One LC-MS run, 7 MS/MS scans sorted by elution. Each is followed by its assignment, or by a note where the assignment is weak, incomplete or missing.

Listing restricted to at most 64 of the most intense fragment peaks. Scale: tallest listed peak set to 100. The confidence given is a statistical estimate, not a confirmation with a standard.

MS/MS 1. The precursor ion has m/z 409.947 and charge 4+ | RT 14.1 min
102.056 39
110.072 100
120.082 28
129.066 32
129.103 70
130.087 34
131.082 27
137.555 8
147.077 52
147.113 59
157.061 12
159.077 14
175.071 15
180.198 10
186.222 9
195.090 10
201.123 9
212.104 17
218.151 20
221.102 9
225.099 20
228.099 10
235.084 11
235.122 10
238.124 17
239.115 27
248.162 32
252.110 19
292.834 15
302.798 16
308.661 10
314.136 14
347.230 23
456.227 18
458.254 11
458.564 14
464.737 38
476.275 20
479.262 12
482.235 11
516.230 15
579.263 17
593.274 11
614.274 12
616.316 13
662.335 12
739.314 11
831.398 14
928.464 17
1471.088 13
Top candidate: SSASHTHPNTHNFAK picked at isotope +1 [confident]
PTMs: none
Formula: C69H102N24O23
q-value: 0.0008
Labelled peaks: immonium H (110.072); immonium F (120.082); y1-H2O (129.103); y1-NH3 (130.087); internal-SA-CO (131.082); a2 (147.077); y1 (147.113); b2-H2O (157.061); internal-SA (159.077); b2 (175.071); y2-NH3 (201.123); internal-PN (212.104); y2 (218.151); internal-HT-H2O (221.102); internal-SH (225.099); b3-H2O (228.099); internal-HT (239.115); internal-HN (252.110); y5(2+) (308.661); y8-NH3(2+) (456.227); y8(2+) (464.737); y4 (479.262); b11(2+) (579.263); y5 (616.316); y8 (928.464)

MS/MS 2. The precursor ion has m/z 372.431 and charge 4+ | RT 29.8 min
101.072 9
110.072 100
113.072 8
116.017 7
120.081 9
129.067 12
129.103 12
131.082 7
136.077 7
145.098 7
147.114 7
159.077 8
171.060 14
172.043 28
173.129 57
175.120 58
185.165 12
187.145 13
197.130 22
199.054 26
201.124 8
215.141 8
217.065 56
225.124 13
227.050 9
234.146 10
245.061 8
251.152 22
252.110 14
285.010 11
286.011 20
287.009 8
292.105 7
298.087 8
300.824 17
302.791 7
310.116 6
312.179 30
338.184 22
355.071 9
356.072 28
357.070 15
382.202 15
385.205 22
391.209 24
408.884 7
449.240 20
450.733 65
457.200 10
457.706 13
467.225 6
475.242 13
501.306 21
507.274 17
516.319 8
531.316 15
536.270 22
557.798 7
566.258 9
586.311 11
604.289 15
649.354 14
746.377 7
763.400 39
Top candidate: unknown

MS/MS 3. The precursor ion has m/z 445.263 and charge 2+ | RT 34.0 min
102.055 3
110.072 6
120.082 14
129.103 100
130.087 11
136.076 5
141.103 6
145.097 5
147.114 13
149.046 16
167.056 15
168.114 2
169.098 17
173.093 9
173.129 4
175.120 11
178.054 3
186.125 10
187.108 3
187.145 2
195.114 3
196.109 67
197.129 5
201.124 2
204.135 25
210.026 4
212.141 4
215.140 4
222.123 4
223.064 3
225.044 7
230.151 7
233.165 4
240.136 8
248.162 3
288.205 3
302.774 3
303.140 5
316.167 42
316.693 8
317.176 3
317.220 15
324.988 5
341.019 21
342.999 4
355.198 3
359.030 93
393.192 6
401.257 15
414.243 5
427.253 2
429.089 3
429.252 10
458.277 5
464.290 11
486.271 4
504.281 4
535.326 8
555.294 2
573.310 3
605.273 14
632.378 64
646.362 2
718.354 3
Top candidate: (fo)-TKPAFIGK [fairly confident] or TK(fo)PAFIGK [doubtful]
PTMs: formylation on the N-terminus
Formula: C42H68N10O11
Labelled peaks (top candidate): a1 (102.055); immonium F (120.082); y1-H2O (129.103); y1-NH3 (130.087); y1 (147.114); y2-H2O (186.125); y2-NH3 (187.108); y2 (204.135); a2 (230.151); b2-H2O (240.136); internal-PAF (316.167); y6(2+) (316.693); y3 (317.220); b3 (355.198); internal-PAFI (429.252); y4 (464.290); internal-PAFIG (486.271); y5 (535.326); b5-H2O (555.294); b5 (573.310); y6 (632.378)

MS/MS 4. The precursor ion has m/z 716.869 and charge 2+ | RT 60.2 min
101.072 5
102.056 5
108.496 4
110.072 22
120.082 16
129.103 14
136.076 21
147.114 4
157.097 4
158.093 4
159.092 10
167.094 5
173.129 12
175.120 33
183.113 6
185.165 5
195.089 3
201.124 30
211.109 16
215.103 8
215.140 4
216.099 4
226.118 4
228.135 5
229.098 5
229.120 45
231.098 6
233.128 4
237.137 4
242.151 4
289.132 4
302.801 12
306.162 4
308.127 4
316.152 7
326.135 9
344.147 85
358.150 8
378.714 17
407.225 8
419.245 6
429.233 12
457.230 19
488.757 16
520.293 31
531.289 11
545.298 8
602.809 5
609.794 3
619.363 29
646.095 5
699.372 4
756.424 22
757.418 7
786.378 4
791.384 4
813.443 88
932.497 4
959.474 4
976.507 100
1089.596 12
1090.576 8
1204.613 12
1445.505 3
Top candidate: (fo)-TVDIYGHVTLMR [fairly confident]
PTMs: formylation on the N-terminus
Formula: C63H101N17O19S
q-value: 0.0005
Labelled peaks: a1 (102.056); immonium H (110.072); immonium Y (136.076); y1-NH3 (158.093); internal-GH-CO (167.094); y1 (175.120); internal-GH (195.089); a2 (201.124); b2-H2O (211.109); internal-VD (215.103); internal-TL (215.140); b2 (229.120); internal-HV (237.137); y2-NH3 (289.132); y2 (306.162); a3 (316.152); b3-H2O (326.135); b3 (344.147); internal-YGH (358.150); y6(2+) (378.714); y7(2+) (407.225); y3 (419.245); a4 (429.233); b4 (457.230); y8(2+) (488.757); y4 (520.293); y9(2+) (545.298); y10(2+) (602.809); y5 (619.363); y6 (756.424); y7 (813.443); y8-NH3 (959.474); y8 (976.507); y9 (1089.596); y10 (1204.613)

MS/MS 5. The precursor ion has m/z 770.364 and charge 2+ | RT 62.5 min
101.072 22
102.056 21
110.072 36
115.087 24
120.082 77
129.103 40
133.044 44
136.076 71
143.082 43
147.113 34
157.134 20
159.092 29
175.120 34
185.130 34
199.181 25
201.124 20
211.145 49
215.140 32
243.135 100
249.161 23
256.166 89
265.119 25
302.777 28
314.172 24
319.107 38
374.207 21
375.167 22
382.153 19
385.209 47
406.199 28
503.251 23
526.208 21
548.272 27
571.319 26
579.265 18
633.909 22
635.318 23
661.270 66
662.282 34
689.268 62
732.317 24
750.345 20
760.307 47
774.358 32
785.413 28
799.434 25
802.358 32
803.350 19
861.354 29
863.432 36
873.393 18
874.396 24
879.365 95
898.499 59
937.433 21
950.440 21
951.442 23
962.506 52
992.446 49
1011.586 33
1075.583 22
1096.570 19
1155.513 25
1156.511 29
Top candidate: AALEYLGSFDHYAT(-h2o) [doubtful] or AALEYLGSFD(-h2o)HYAT [doubtful] or AALEYLGS(-h2o)FDHYAT [doubtful]
Labelled peaks (top candidate): y1 (102.056); immonium H (110.072); a2 (115.087); immonium F (120.082); immonium Y (136.076); b2 (143.082); b3 (256.166); internal-ALE (314.172); b4 (385.209); internal-LEY (406.199); b5 (548.272); y8-H2O (861.354); y8 (879.365); y9 (992.446); y10 (1155.513); y10 isotope (1156.511)

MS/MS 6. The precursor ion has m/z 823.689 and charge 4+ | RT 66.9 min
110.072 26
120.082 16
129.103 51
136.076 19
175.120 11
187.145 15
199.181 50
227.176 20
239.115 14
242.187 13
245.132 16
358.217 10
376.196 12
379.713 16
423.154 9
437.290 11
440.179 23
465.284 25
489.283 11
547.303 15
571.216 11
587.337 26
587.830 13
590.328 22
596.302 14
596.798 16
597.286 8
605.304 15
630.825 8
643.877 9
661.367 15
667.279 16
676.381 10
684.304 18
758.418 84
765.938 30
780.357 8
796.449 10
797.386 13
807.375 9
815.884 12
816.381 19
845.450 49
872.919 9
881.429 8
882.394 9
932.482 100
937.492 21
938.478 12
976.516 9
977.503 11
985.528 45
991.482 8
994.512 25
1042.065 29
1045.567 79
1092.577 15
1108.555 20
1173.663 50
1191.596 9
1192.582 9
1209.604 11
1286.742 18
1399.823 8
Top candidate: IITHPNFNGNTLD(-h2o)NDIMLIKLSSPATLNSR [tentative] or IITHPNFNGNTLDND(-h2o)IMLIKLSSPATLNSR [tentative]
Labelled peaks (top candidate): immonium H (110.072); immonium F (120.082); y1 (175.120); a2 (199.181); b2 (227.176); internal-TH (239.115); internal-IK (242.187); internal-IM (245.132); internal-IML (358.217); y3 (376.196); y7(2+) (379.713); a4 (437.290); internal-LD(-h2o)ND (440.179); b4 (465.284); y4 (489.283); y11(2+) (587.337); y5 (590.328); b11-H2O(2+) (596.302); b11-NH3(2+) (596.798); b11(2+) (605.304); y12(2+) (643.877); y6 (661.367); b6 (676.381); y7 (758.418); y14(2+) (765.938); b15-H2O(2+) (815.884); b15-NH3(2+) (816.381); y8 (845.450); b16-NH3(2+) (872.919); b16(2+) (881.429); y9 (932.482); b8 (937.492); y18(2+) (985.528); b9 (994.512); y19(2+) (1042.065); y10 (1045.567); b10 (1108.555); y11 (1173.663); b11-H2O (1191.596); b11-NH3 (1192.582); b11 (1209.604); y12 (1286.742); y13 (1399.823)

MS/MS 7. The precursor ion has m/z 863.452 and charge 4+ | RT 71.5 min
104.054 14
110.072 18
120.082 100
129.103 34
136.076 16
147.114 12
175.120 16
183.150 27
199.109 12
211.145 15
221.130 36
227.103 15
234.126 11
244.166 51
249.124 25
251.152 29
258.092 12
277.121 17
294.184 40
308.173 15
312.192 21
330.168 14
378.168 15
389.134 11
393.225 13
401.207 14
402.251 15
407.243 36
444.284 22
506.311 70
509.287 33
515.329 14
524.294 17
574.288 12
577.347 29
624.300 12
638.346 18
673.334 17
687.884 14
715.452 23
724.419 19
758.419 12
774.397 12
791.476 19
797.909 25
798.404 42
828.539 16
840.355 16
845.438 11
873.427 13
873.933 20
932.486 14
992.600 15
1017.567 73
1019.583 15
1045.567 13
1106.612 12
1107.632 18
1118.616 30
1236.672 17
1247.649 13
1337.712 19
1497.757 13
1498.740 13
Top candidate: IHGVVAFKC(triox)ENVATLDPITFETPESFISLPK [fairly confident]
PTMs: trioxidation on C9
Formula: C157H244N36O49S
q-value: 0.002
Labelled peaks: immonium H (110.072); immonium F (120.082); y1-H2O (129.103); y1 (147.114); internal-PI-CO (183.150); internal-TP (199.109); internal-PI (211.145); internal-TF-CO (221.130); internal-PE (227.103); y2 (244.166); internal-TF (249.124); b2 (251.152); internal-FE (277.121); internal-PIT-H2O (294.184); b3 (308.173); internal-PIT (312.192); internal-TLD (330.168); internal-TFE (378.168); internal-HGVV (393.225); internal-ATLD (401.207); b4 (407.243); y4 (444.284); b5 (506.311); y9(2+) (509.287); internal-PESFI (574.288); b6 (577.347); b12(2+) (673.334); b7 (724.419); y7 (791.476); b16(2+) (873.427); b16(2+) isotope (873.933); y9 (1017.567); y10 (1118.616); y11 (1247.649)

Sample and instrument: The study covers Mus musculus and Rattus norvegicus. Protease: trypsin. Note that fragmentation was by HCD.